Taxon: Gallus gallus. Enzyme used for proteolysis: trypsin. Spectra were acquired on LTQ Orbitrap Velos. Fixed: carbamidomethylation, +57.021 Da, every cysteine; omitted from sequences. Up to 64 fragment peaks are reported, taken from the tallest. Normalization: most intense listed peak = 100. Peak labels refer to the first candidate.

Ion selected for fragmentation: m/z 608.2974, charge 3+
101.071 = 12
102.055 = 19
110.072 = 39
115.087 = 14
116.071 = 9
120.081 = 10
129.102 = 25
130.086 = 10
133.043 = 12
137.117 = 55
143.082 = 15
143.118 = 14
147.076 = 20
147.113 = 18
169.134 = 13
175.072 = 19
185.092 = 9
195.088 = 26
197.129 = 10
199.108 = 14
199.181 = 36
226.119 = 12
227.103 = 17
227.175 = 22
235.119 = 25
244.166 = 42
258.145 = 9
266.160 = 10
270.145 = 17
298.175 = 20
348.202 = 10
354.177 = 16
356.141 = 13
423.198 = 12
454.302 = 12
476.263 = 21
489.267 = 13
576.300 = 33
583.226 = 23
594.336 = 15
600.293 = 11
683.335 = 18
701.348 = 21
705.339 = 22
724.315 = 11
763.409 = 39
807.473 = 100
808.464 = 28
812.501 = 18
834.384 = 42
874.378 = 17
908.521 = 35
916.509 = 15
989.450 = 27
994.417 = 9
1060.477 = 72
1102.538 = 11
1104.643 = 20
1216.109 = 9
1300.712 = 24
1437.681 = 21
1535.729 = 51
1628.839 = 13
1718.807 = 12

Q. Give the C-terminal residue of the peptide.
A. It is lysine (K).

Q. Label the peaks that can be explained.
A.
y1 +K: 147.11
y5: 489.27
y6 +S: 576.30
y7 +E: 705.34
y8 +E: 834.38
y10 +PE: 1060.48
y14: 1535.73
b2 +SS: 175.07
b7: 763.41
y1-H2O: 129.10
y1-NH3: 130.09
y2-H2O: 258.15
y16-NH3: 1718.81
b3-H2O: 270.15
a2: 147.08
int(SLP): 298.18
int(LPH): 348.20
int(PHIQ): 476.26
immonium Q: 101.07
immonium E: 102.06
immonium H: 110.07

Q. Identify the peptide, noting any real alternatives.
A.
1. SSLPHIQPEEESGGVEK 0.99

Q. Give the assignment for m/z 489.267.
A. The peak at m/z 489.267 is the ion y5, which here means the last 5 residues (GGVEK), charge 1+.

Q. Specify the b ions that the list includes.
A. b2 and b7.

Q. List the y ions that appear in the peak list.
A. y1, y5, y6, y7, y8, y10 and y14.

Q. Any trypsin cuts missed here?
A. No site was missed.